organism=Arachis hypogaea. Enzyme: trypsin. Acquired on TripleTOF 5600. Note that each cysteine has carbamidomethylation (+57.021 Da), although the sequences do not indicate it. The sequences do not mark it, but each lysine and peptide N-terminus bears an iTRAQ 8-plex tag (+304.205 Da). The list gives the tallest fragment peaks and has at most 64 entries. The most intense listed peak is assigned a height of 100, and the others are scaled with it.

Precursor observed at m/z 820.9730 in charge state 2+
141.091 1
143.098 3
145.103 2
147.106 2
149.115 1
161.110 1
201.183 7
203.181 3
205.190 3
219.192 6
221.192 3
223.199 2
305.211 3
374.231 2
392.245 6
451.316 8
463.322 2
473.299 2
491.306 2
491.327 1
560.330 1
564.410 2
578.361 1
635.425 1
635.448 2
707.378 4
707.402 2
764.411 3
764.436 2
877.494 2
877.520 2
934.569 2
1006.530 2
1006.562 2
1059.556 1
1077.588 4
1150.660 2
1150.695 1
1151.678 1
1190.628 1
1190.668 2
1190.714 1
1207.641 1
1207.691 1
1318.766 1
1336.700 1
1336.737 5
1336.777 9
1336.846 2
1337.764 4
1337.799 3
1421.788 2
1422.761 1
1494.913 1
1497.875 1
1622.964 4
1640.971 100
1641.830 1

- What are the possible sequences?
  SVSEGLEALK
Probability correct: 0.99

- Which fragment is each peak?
  m/z 305.211: whole tag
m/z 392.245: b1
m/z 451.316: y1
m/z 463.322: a2
m/z 473.299: b2-H2O
m/z 491.306: b2
m/z 560.330: b3-H2O
m/z 564.410: y2
m/z 635.448: y3
m/z 707.378: b4
m/z 764.411: b5
m/z 877.494: b6
m/z 934.569: y6
m/z 1006.530: b7
m/z 1059.556: b8-H2O
m/z 1077.588: b8
m/z 1150.660: y8
m/z 1190.668: b9
m/z 1640.971: prec

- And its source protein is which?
  Subtilisin-like protease (Ahy_A04g017838, A0A445DC98), residues 435 to 444; number of other genes with the same peptide: 1.

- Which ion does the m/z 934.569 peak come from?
  m/z 934.569 is identified as y6, representing the last 6 residues (GLEALK), charge 1+.

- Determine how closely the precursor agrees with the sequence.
  Calc. m/z 820.9876, error -17.8 ppm.